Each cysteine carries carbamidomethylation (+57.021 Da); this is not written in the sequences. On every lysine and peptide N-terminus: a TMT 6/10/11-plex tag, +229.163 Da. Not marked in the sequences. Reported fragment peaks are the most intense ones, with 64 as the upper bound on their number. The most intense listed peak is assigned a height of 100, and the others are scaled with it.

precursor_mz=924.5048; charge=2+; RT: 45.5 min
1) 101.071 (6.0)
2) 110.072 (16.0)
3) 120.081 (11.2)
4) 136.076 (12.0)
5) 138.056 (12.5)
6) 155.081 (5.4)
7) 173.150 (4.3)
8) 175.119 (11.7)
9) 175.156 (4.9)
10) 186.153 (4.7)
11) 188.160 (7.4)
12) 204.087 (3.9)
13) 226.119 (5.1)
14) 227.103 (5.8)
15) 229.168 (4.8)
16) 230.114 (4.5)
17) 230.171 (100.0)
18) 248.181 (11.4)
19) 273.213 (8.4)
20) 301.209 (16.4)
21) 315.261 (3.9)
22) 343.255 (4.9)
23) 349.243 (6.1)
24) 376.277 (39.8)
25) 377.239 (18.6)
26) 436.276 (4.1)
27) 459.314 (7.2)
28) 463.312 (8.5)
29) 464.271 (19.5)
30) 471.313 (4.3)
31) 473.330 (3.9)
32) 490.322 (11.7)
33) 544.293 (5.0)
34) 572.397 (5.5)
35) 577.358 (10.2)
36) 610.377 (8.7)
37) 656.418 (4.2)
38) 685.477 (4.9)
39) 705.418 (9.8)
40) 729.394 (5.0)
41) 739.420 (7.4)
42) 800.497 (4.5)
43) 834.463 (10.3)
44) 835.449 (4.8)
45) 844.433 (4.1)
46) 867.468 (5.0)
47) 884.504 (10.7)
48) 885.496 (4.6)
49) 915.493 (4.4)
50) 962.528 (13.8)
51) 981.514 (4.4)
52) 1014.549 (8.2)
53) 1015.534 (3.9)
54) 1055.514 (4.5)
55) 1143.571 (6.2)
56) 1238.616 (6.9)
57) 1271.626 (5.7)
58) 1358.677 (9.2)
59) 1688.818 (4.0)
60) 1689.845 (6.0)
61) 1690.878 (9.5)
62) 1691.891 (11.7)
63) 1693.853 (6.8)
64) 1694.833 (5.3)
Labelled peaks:
230.171 intact tag
376.277 y1
464.271 b2
301.209 b1
136.076 imm(Y)
120.081 imm(F)
834.463 b5
577.358 b3
705.418 b4
610.377 y3
463.312 y2
273.213 a1
1014.549 y6
739.420 y4
1238.616 b8
1143.571 y7
101.071 imm(Q)
1271.626 y8
867.468 y5
981.514 b6
915.493 prec-H2O(2+)
436.276 a2
Rank 1: AYIQEFQEFSK
Posterior probability: 99%
Close rivals: n/a
Modifications: only the fixed ones
Theoretical neutral mass: 1846.9871 Da
Bonds covered: 10 of 10
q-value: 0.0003
Protein: Olfactomedin-like protein 1 (OLFML1, Q6UWY5)
Protein positions: 55-65
Protein's organism: Homo sapiens
Observed mass: 1846.995 Da
Residues the ladder does not order: none

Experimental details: Source organism: Homo sapiens. Experimental condition: run type: fraction series; material: synovial tissue; mixed groups: rheumatoid arthritis pools and osteoarthritis pools; extract: high pH reversed-phase peptide fraction. Digestion protease: trypsin. Acquisition details: instrument Q Exactive, fragmentation HCD.